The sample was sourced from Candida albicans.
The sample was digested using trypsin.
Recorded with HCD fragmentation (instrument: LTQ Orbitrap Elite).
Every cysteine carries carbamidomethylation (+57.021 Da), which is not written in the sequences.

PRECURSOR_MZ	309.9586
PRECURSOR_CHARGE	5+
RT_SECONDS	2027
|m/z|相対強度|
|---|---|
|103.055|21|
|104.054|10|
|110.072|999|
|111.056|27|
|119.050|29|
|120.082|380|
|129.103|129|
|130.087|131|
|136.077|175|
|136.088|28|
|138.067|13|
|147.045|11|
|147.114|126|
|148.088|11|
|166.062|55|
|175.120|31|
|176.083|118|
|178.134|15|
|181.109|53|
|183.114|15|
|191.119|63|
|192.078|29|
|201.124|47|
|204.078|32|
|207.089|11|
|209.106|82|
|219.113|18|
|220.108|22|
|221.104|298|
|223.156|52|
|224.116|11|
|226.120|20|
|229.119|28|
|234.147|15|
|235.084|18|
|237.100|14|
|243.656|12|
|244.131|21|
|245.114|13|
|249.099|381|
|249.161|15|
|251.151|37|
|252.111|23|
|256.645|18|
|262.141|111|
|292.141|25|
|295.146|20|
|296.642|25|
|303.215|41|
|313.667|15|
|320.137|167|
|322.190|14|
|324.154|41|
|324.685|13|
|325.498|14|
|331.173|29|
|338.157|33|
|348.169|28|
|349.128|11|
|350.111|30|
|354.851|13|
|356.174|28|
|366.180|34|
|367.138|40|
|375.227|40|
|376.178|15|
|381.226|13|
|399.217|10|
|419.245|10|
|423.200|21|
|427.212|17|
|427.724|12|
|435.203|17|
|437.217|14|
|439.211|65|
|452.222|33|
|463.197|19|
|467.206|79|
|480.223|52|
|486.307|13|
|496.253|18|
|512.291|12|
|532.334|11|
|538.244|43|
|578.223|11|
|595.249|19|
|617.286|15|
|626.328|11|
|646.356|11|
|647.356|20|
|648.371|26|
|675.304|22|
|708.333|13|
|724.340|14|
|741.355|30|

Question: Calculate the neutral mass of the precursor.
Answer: 1544.757 Da [(m/z − 1.00728) × 5].

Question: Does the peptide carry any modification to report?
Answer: No, none.

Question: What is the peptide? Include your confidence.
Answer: QHAFAHIDNHLDK [very high, 99%]

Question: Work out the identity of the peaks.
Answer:
m/z 147.11: y1 +K
m/z 262.14: y2 +D
m/z 375.23: y3 +L
m/z 512.29: y4 +H
m/z 256.65: y4^2+
m/z 626.33: y5 +N
m/z 313.67: y5^2+
m/z 741.36: y6 +D
m/z 427.72: y7^2+ +I
m/z 496.25: y8^2+ +H
m/z 331.17: y8^3+
m/z 354.85: y9^3+ +A
m/z 129.10: y1-18
m/z 130.09: y1-17
m/z 244.13: y2-18
m/z 245.11: y2-17
m/z 249.10: b2-17
m/z 320.14: b3-17
m/z 467.21: b4-17
m/z 538.24: b5-17
m/z 675.30: b6-17
m/z 338.16: b6-17^2+
m/z 181.11: int(HA-28)
m/z 191.12: int(AF-28)
m/z 201.12: int(ID-28)
m/z 209.11: int(HA)
m/z 219.11: int(AF)
m/z 223.16: int(HI-28)
m/z 224.12: int(NH-28)
m/z 229.12: int(ID)
m/z 251.15: int(HI)
m/z 252.11: int(NH)
m/z 322.19: int(AHI)
m/z 356.17: int(HAF)
m/z 366.18: int(HID)
m/z 367.14: int(DNH)
m/z 427.21: int(HAFA)
m/z 437.22: int(AHID)
m/z 480.22: int(HIDN)
m/z 110.07: imm H
m/z 120.08: imm F